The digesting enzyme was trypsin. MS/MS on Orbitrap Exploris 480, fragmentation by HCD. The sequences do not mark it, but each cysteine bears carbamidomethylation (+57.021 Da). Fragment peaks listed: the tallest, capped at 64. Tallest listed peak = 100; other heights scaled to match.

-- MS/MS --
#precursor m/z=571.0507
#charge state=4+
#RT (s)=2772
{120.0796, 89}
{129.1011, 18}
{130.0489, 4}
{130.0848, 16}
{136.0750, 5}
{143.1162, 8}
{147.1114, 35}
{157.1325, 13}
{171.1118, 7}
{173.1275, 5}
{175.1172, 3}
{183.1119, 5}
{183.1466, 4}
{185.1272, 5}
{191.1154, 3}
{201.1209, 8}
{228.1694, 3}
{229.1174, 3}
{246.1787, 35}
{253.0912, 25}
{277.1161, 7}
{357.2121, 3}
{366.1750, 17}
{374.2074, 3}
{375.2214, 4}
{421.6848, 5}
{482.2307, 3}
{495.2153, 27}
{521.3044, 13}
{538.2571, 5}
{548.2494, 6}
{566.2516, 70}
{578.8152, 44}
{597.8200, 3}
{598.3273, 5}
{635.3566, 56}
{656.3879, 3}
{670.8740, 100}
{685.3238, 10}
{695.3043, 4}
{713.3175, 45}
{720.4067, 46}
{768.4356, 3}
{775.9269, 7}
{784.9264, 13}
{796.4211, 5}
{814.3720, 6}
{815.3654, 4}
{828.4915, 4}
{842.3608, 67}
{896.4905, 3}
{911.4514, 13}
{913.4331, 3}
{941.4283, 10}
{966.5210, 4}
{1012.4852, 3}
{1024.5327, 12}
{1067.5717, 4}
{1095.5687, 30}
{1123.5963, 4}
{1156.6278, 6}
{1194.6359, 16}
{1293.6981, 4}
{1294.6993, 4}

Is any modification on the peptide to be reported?
No modifications to list.

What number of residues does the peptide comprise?
Length: 20 residues.

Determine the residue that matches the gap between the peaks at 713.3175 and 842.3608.
The two peaks differ by 129.0433; this matches glutamate (E), residue mass 129.0426.

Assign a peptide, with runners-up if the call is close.
DHLEAFEVALDNVRPTVEVK
Estimated confidence: firm

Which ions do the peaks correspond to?
147.1114: y1 +K | 246.1787: y2 +V | 375.2214: y3 +E | 828.4915: y7 | 521.3044: y9++ +NV | 1156.6278: y10 +D | 578.8152: y10++ | 635.3566: y11++ +L | 670.8740: y12++ +A | 720.4067: y13++ +V | 784.9264: y14++ +E | 253.0912: b2 +DH | 366.1750: b3 +L | 495.2153: b4 +E | 566.2516: b5 +A | 713.3175: b6 +F | 842.3608: b7 +E | 421.6848: b7++ | 941.4283: b8 +V | 129.1011: y1-H2O | 130.0848: y1-NH3 | 228.1694: y2-H2O | 357.2121: y3-H2O | 775.9269: y14-H2O++ | 695.3043: b6-H2O | 538.2571: a5 | 685.3238: a6 | 814.3720: a7 | 913.4331: a8 | 143.1162: internal-VA-CO | 157.1325: internal-AL-CO | 171.1118: internal-VA | 173.1275: internal-TV-CO | 183.1119: internal-TV-H2O | 185.1272: internal-AL | 201.1209: internal-TV | 229.1174: internal-EV | 277.1161: internal-FE | 120.0796: Imm-F

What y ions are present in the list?
y1, y2, y3, y7, y9, y10, y11, y12, y13 and y14.